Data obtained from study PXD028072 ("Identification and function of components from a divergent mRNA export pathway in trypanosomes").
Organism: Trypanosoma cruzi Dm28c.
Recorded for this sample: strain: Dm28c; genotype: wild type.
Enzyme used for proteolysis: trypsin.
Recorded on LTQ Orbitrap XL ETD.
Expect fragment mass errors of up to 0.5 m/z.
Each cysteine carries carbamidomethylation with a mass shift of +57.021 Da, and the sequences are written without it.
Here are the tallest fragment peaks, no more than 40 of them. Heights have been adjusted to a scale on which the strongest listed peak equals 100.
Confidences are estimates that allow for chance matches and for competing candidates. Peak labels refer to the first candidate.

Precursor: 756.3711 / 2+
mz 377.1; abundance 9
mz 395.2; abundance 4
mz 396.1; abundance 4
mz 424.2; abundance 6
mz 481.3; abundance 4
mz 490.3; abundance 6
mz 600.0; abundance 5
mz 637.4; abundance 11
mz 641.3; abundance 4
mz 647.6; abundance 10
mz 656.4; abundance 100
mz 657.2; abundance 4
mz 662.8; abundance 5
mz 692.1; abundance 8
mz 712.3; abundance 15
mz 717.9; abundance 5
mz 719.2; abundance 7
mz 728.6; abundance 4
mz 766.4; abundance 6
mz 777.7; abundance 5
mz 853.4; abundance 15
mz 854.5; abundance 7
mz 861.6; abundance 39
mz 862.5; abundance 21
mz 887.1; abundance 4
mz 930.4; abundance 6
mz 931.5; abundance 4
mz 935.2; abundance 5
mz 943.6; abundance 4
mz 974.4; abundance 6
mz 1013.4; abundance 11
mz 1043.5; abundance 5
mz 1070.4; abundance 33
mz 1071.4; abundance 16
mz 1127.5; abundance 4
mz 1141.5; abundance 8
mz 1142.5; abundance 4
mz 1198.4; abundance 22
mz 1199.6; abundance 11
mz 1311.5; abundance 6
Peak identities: {"656.4": "y12++", "1070.4": "y9+", "1198.4": "y11+", "1071.4": "y9+ iso1", "853.4": "y7+", "1199.6": "y11+ iso1", "637.4": "y5+", "1013.4": "y8+", "377.1": "y3+", "1141.5": "y10+", "854.5": "y7+ iso1", "490.3": "y4+", "766.4": "y6+", "1311.5": "y12+", "424.2": "b5-H2O+", "1142.5": "y10+ iso1", "481.3": "b6-H2O+", "641.3": "b7-H2O+"}
Potential peptides:
1) TVLGAGCSEFLMAR, very high
Formula: C64H106N18O20S2 | Monoisotopic mass: 1510.7272 Da | Explained intensity: 62% | Bonds covered: 10 of 13 | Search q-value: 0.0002 | Protein match: CCT-beta (TCDM_04540, V5BL37) | Protein positions: 405-418 | Organism: Trypanosoma cruzi | Neutral mass: 1510.728 Da | Residues the ladder does not order: T1-V2, M12-R14